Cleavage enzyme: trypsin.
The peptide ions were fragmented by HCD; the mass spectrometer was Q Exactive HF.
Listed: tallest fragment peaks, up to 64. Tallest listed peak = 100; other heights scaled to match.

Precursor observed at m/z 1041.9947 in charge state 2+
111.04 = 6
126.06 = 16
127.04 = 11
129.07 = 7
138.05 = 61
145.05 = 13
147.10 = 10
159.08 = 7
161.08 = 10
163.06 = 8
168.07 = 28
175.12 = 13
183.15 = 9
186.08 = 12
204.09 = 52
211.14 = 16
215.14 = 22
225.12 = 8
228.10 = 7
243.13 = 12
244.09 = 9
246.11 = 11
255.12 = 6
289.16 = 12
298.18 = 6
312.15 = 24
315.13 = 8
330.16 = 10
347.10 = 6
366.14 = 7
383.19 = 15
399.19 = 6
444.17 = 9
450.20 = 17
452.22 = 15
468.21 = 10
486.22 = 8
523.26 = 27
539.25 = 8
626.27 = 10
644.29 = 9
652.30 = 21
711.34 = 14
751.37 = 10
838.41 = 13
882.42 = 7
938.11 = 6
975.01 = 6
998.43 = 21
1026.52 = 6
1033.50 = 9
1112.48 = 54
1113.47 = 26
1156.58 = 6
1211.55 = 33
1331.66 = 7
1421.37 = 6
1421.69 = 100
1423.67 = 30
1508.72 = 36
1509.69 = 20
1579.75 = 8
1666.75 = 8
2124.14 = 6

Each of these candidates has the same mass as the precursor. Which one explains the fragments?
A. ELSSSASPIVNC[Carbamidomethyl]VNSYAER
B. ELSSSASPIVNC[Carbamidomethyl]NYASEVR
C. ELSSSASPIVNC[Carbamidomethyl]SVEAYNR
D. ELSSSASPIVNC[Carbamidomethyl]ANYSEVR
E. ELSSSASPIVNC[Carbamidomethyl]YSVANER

Candidate C, ELSSSASPIVNC[Carbamidomethyl]SVEAYNR.

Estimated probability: 0.99
Marked peaks:
175.12: y1
289.16: y2
452.22: y3
523.26: y4
652.30: y5
751.37: y6
838.41: y7
998.43: y8
1112.48: y9
1211.55: y10
1421.69: y12
711.34: y12++
1508.72: y13
1579.75: y14
243.13: b2
330.16: b3
225.12: b2-H2O
312.15: b3-H2O
399.19: b4-H2O
486.22: b5-H2O
644.29: b7-H2O
215.14: a2
159.08: int(SA)
183.15: int(PI-CO)
211.14: int(PI)
228.10: int(SSA-H2O)
246.11: int(SSA)
298.18: int(SPI)